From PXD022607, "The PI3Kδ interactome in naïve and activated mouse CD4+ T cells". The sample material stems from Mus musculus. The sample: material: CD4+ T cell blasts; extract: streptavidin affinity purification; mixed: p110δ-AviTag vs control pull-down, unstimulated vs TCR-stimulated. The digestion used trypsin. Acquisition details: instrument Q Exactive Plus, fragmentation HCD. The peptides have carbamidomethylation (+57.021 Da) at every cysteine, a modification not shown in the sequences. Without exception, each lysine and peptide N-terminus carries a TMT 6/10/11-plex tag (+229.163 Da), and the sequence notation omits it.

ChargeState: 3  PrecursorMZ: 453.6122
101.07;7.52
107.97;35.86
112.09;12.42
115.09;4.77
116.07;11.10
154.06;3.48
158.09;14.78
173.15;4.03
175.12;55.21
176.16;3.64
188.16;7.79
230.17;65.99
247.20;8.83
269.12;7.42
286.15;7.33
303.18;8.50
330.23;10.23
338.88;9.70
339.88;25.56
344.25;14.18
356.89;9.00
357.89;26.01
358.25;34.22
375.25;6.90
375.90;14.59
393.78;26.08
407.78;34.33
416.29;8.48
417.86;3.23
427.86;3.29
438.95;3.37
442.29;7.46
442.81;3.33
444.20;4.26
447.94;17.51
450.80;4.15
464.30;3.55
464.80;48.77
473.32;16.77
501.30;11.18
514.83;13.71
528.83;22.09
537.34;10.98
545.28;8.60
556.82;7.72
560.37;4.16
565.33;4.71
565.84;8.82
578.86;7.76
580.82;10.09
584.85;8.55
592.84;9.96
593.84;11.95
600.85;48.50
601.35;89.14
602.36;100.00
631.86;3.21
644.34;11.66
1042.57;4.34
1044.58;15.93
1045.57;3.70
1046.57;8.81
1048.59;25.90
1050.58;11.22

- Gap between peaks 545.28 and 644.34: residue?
  Observed 99.06, residue mass 99.07, matched to valine (V).

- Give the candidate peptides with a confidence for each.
  QKVNQQR (prob. 99%)

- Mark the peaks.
  y1 = 175.12, y2 = 303.18, y4 = 545.28, y5 = 644.34, y6²⁺ = 501.30, b2²⁺ = 358.25, b3²⁺ = 407.78, b4²⁺ = 464.80, b5²⁺ = 528.83, y1-NH3 = 158.09, y2-NH3 = 286.15, a1 = 330.23, precursor-NH3³⁺ = 447.94, immonium Q = 101.07, immonium R-NH3 = 112.09, intact tag = 230.17